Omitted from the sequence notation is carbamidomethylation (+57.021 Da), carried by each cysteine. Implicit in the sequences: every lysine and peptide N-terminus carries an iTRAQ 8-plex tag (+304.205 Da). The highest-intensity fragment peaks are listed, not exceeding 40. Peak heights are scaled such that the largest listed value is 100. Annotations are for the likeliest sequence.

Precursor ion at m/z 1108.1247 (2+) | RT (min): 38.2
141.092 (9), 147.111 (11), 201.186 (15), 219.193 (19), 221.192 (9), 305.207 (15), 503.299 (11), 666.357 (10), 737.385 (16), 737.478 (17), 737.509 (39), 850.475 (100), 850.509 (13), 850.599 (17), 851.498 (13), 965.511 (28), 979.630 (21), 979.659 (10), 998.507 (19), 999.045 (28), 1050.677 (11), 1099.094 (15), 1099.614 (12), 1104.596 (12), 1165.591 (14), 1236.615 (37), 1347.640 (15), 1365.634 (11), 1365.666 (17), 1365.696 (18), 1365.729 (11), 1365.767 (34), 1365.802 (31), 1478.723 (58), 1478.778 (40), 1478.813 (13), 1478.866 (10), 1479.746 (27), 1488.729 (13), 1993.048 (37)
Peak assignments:
y4 503.299
y5 +Y 666.357
y6 +A 737.385
y7 +I 850.475
y8 +D 965.511
y10 +AE 1165.591
y11 +A 1236.615
y12 +E 1365.666
y13 +L 1478.723
b1 +K 737.509
b2 +L 850.599
b3 +E 979.630
b4 +A 1050.677
b7 +AED 1365.767
b8 +I 1478.866
y12-H2O 1347.640
precursor-NH3^2+ 1099.614
Top candidate: KLEAAEDIAYQLSR (confident)
PTMs: only the fixed ones | Precursor mass error: -5.5 ppm | Share of listed intensity explained: 52% | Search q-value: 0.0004 | Observed mass: 2214.235 Da | Order not shown by the fragments: A5-E6, Q11-R14

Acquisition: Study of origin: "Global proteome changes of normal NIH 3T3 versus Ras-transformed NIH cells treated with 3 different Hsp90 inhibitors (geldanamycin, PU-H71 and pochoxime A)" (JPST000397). The sample was taken from Mus musculus. The proteins underwent trypsin digestion. These spectra were measured on TripleTOF 5600.